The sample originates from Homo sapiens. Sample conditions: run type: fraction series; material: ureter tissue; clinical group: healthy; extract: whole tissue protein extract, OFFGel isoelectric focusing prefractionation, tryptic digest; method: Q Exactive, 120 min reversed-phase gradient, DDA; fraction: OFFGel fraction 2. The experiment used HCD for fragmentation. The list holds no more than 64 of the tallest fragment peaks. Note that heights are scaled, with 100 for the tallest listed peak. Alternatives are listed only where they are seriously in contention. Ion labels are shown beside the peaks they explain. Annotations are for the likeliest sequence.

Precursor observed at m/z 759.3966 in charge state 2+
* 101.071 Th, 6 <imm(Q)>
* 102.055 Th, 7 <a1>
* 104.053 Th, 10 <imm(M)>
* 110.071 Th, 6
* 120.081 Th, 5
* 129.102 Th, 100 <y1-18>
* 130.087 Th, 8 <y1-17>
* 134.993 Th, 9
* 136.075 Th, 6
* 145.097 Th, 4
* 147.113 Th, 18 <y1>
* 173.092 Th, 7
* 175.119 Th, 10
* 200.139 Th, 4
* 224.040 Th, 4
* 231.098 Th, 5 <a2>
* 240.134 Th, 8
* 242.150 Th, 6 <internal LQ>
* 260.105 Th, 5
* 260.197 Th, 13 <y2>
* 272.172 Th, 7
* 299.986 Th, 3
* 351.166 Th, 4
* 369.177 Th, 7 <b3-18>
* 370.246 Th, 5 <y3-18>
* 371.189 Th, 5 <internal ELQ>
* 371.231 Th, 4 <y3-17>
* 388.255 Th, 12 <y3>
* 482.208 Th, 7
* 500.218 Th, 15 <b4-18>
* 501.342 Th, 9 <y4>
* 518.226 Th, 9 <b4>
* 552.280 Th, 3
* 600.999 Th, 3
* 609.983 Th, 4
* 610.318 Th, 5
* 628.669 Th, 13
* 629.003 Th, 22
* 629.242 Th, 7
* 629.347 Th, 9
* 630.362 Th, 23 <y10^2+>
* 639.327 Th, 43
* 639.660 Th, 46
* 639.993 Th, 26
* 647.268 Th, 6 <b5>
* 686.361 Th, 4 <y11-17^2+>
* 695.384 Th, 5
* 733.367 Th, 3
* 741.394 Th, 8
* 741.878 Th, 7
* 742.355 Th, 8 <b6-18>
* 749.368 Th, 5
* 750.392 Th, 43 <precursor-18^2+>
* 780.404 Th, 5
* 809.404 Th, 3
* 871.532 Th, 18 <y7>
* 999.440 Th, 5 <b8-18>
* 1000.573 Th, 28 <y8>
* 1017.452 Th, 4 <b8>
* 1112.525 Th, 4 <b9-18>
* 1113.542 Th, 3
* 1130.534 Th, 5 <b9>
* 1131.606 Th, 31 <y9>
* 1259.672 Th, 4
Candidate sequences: {"EEKMELQEIQLK": "50%", "EEKMEIQEIQLK": "50%"}